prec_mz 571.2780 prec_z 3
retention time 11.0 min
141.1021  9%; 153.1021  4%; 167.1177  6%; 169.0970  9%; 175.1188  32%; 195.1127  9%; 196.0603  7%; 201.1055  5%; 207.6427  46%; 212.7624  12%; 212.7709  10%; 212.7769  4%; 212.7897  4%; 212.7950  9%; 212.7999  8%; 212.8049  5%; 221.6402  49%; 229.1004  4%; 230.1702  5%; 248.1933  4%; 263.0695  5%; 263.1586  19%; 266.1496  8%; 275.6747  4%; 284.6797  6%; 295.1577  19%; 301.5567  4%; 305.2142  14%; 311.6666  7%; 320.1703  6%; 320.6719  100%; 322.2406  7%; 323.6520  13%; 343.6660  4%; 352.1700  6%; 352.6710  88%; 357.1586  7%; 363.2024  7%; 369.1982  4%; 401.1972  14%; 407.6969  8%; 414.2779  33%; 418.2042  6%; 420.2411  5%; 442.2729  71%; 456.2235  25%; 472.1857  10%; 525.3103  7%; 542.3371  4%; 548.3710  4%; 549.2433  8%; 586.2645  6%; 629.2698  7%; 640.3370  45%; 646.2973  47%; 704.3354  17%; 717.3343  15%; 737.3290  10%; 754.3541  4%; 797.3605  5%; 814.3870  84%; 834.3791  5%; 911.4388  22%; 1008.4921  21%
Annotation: y1 +R at 175.1188 | y3 +QD at 418.2042 | y4 +M at 549.2433 | y5 +P at 646.2973 | y5^2 at 323.6520 | y6 +A at 717.3343 | y7 +P at 814.3870 | y7^2 at 407.6969 | y8 +P at 911.4388 | y8^2 at 456.2235 | y9 +P at 1008.4921 | b1 +[TMTpro]-H at 442.2729 | b1^2 at 221.6402 | b2^2 +M[Oxidation] at 295.1577 | b3 +D at 704.3354 | b3^2 at 352.6710 | b4^2 +P at 401.1972 | y5-NH3 at 629.2698 | y7-NH3 at 797.3605 | b2-CH4SO at 525.3103 | b3-CH4SO at 640.3370 | b3-H2O^2 at 343.6660 | a1 at 414.2779 | int. PA-CO at 141.1021 | int. PP-CO at 167.1177 | int. PA at 169.0970 | int. PP at 195.1127 | int. PM-CO at 201.1055 | int. PM at 229.1004 | int. M[Oxidation]D at 263.0695 | int. PPA at 266.1496 | int. PMQ at 357.1586 | int. PPPA at 363.2024 | int. PMQD at 472.1857 | cleaved tag at 305.2142
Sequence: [TMTpro]-HM[Oxidation]DPPPAPMQDR
Match confidence: 99%
Molecular formula: C66[13C]7H115N19[15N]2O22S2; Bonds covered: 10 of 11; Source protein: Microtubule-associated protein 1B (Map1b, P15205); Residues: 2190-2201; Protein's organism: Rattus norvegicus; Measured neutral mass: 1710.812 Da; Order taken from the database: Q10-D11

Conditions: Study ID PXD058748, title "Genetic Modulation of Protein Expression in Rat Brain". The sample was sourced from Rattus norvegicus. Sample conditions: material: whole brain. The proteins had been digested by trypsin. The instrument in this experiment was Orbitrap Fusion; ions were fragmented by HCD.